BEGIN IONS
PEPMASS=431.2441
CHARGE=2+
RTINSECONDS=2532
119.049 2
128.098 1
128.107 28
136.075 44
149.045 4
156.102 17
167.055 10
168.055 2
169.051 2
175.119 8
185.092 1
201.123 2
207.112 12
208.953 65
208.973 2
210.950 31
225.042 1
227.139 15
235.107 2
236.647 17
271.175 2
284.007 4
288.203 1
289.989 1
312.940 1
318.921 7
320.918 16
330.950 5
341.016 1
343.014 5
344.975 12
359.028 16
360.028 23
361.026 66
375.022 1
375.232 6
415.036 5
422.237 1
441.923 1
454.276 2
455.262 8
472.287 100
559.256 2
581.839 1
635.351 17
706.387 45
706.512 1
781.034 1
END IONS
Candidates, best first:
#1 [Acetyl]-IAYPSLR - 99%
PTMs: acetylation on the N-terminus
Calculated monoisotopic mass: 860.4756 Da
Backbone bonds with an ion: 6 of 6
Source protein: Melanoma-associated antigen 4 (MAGEA4, P43358)
Protein positions: 300-306
Explained peaks: 175.119 (y1 +R) | 288.203 (y2 +L) | 375.232 (y3 +S) | 472.287 (y4 +P) | 236.647 (y4++) | 635.351 (y5 +Y) | 706.387 (y6 +A) | 156.102 (b1 +[Acetyl]-I) | 227.139 (b2 +A) | 271.175 (y2-NH3) | 454.276 (y4-H2O) | 455.262 (y4-NH3) | 128.107 (a1) | 422.237 (p-H2O++) | 185.092 (int(PS)) | 201.123 (int(SL)) | 207.112 (int(AY-CO)) | 235.107 (int(AY)) | 136.075 (immonium Y)

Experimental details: Sample organism: Homo sapiens. Digestion protease: trypsin. Fragmentation by HCD.